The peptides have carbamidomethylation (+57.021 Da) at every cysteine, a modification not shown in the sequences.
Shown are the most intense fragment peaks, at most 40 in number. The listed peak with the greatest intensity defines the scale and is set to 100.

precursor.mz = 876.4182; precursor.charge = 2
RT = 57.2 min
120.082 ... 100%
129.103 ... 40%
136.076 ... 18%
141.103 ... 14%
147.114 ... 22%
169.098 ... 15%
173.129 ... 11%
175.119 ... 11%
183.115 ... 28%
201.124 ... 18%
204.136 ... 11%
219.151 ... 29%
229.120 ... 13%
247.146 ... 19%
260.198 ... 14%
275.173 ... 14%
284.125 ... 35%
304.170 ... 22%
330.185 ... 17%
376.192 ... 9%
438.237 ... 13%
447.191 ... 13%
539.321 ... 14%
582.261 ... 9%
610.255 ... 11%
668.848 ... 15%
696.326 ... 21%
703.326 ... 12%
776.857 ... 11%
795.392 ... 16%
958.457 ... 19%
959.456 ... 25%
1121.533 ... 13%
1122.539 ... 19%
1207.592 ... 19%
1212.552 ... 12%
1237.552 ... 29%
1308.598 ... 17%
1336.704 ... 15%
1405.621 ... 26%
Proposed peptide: VTFPADYYVEEYAGK
Assignment confidence: 99%
Lower-ranked matches: none close
Modified residues: none | Elemental formula: C83H114N16O26 | Bond coverage: 9 of 14 | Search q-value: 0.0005 | Neutral mass: 1750.822 Da | Residues whose order the peaks leave open: V1-T2, F3-D6
Peak assignments: 120.082: F immonium; 129.103: y1-H2O; 136.076: Y immonium; 141.103: int(PA-CO); 147.114: y1; 169.098: int(PA); 173.129: a2; 183.115: b2-H2O; 201.124: b2; 204.136: y2; 229.120: int(VE); 275.173: y3; 284.125: int(PAD); 330.185: b3-H2O; 438.237: y4; 447.191: int(PADY); 610.255: int(PADYY); 696.326: y6; 795.392: y7; 958.457: y8; 1121.533: y9

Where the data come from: Cleaved with trypsin. Acquired on Orbitrap Fusion Lumos with HCD.